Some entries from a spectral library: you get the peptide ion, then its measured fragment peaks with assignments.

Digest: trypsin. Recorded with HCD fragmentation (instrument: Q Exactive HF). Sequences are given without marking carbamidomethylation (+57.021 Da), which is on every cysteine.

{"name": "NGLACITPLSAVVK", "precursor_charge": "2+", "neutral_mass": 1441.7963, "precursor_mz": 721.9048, "peakList": [[101.071, 23], [102.056, 10], [110.072, 24], [120.081, 89], [129.103, 58, "y1-H2O"], [133.043, 9, "imm. C(cam)"], [136.076, 16], [147.113, 10, "y1"], [159.113, 10], [163.112, 8], [172.072, 48, "b2"], [175.119, 17], [183.149, 12], [185.093, 9], [185.129, 8], [185.165, 9], [199.108, 12], [201.124, 11], [207.100, 15], [210.026, 9], [211.144, 12], [212.139, 10], [215.139, 12], [217.082, 8], [226.119, 22], [226.155, 8], [227.102, 12], [228.135, 12], [230.150, 13], [232.075, 15], [233.165, 10], [240.135, 13], [246.127, 14], [246.182, 9, "y2"], [254.150, 10], [257.161, 18, "a3"], [267.145, 13, "b3-H2O"], [268.129, 20, "b3-NH3"], [280.192, 22], [285.156, 100, "b3"], [298.177, 12, "internal-PLS"], [314.150, 9], [337.151, 8], [339.167, 10, "b4-NH3"], [345.158, 8, "internal-LAC"], [351.191, 22], [356.193, 21, "b4"], [363.203, 8], [369.214, 18, "internal-PLSA"], [468.280, 9, "internal-PLSAV"], [604.322, 13], [690.302, 14], [701.373, 36], [713.456, 57, "y7"], [761.342, 16], [814.504, 55, "y8"], [846.435, 11], [859.452, 10], [874.427, 22], [898.443, 14], [916.461, 29], [927.592, 25, "y9"], [1087.621, 21, "y10"], [1158.657, 36, "y11"]]}
Reliability: very strong, 99%